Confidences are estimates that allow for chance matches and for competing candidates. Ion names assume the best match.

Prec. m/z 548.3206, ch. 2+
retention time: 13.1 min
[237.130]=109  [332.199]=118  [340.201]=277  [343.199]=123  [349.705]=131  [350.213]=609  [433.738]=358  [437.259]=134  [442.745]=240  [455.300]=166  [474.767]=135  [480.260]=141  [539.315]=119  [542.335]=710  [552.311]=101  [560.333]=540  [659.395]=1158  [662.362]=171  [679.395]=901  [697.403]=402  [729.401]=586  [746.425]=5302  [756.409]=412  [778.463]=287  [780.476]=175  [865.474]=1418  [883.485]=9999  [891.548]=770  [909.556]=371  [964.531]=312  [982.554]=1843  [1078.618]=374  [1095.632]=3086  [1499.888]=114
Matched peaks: 560.33 is y4; 659.40 is y5; 746.43 is y6; 883.49 is y7; 982.55 is y8; 350.21 is b3; 891.55 is b8; 729.40 is y6-NH3; 865.47 is y7-H2O; 433.74 is y7-NH3^2; 964.53 is y8-H2O; 539.32 is prec-H2O^2; 1095.63 is prec; 237.13 is int. VH; 455.30 is int. VRAK; 480.26 is int. HSVR
ID: IVHSVRAKW, very strong, 99%
Formula: C51H82N16O11; Precursor error: -7.5 ppm; Bonds covered: 6 of 8; Protein match: Lysine-specific demethylase 3A (KDM3A, Q9Y4C1); Position in protein: 737-745; Precursor neutral mass: 1094.627 Da; Residues the ladder does not order: R6-K8

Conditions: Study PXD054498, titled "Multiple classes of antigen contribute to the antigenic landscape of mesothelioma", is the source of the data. The sample was sourced from Homo sapiens. Sample conditions: material: pleural effusion cells; clinical group: epithelioid malignant pleural mesothelioma; extract: HLA class I peptides (W6/32 immunoprecipitation). The analysis was done without digesting the sample with a protease. What were the spectra measured on? Bruker Daltonics timsTOF series.